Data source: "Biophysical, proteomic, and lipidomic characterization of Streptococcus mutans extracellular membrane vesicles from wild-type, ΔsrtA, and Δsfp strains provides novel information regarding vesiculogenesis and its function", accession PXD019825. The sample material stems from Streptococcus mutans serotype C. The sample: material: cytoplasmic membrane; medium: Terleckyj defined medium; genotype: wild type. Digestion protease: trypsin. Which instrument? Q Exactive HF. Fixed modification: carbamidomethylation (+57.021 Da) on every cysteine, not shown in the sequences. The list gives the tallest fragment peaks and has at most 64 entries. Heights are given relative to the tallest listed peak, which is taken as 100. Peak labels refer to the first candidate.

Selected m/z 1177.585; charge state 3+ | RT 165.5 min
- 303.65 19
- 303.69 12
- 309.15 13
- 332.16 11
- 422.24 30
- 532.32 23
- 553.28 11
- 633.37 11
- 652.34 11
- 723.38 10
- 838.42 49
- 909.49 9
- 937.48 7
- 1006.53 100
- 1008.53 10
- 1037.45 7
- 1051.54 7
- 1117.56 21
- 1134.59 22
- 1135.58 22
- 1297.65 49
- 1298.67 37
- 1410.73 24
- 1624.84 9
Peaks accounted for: 532.32 is y4 | 633.37 is y5 +T | 909.49 is y7 +FE | 1006.53 is y8 +P | 1134.59 is y9 +Q | 1297.65 is y10 +Y | 1410.73 is y11 +I | 1624.84 is y13 +DV | 332.16 is b3 +SMI | 1037.45 is b9 | 1117.56 is y9-17 | 309.15 is int. PPN | 422.24 is int. PPNL | 553.28 is int. PPNLM | 652.34 is int. PPNLMV
Proposed peptide: SMIINDSFEFPPNLMVADVIYQPFETPFLR - fairly confident
Modifications: none
Formula: C165H244N36O46S2
Matched intensity: 67%
Bonds covered: 10 of 29
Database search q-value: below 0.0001
Source protein: Shikimate dehydrogenase (NADP(+)) (aroE, Q8DUW3)
Residues: 212-241
Protein's organism: Streptococcus mutans
Neutral mass: 3529.733 Da
Order taken from the database: S1-I3, I4-E9, F10-A17, D18-V19, F24-E25, P27-R30